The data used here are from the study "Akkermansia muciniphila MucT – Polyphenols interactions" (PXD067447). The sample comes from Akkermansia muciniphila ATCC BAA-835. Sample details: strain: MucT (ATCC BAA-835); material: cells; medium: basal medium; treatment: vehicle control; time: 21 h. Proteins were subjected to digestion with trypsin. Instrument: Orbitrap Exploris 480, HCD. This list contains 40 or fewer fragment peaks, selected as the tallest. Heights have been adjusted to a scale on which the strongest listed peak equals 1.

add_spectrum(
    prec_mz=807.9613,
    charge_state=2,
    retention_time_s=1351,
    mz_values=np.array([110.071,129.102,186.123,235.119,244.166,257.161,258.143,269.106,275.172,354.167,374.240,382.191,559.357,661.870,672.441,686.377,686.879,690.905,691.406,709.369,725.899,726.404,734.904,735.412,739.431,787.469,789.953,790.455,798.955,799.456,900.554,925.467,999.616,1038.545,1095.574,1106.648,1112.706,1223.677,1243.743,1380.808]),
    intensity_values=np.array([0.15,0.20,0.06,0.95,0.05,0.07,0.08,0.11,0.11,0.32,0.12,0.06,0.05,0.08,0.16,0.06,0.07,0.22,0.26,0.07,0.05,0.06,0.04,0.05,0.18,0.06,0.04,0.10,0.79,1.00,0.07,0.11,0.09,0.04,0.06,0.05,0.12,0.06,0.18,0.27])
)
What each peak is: 799.456 -> parent-H2O(2+) 13C, 235.119 -> b(2), 798.955 -> parent-H2O(2+), 354.167 -> b(3)-H2O, 1380.808 -> y(12), 691.406 -> y(12)(2+) 13C, 690.905 -> y(12)(2+), 129.102 -> y(1)-H2O, 739.431 -> y(13)(2+), 1243.743 -> y(11), 672.441 -> y(6), 110.071 -> H immonium, 1112.706 -> y(10), 374.240 -> y(3), 275.172 -> y(2), 269.106 -> internal-HM, 925.467 -> b(8)-H2O, 999.616 -> y(9), 258.143 -> y(2)-NH3, 661.870 -> b(12)-H2O(2+), 257.161 -> y(2)-H2O, 900.554 -> y(8), 382.191 -> internal-HMI, 186.123 -> internal-GK, 1223.677 -> b(11)-H2O, 787.469 -> y(7), 726.404 -> b(13)-H2O(2+) 13C, 1095.574 -> b(10)-H2O, 725.899 -> b(13)-H2O(2+), 559.357 -> y(5), 735.412 -> b(13)(2+) 13C, 734.904 -> b(13)(2+)
Peptide: HPHMIVLDLGKVQK [very strong, 99%]
PTMs: none
Chemical formula: C73H123N21O18S
Calculated monoisotopic mass: 1613.9076 Da
Mass error: +0.3 ppm
Share of listed intensity explained: 93%
Protein's organism: Akkermansia muciniphila
Residues the ladder does not order: G10-K11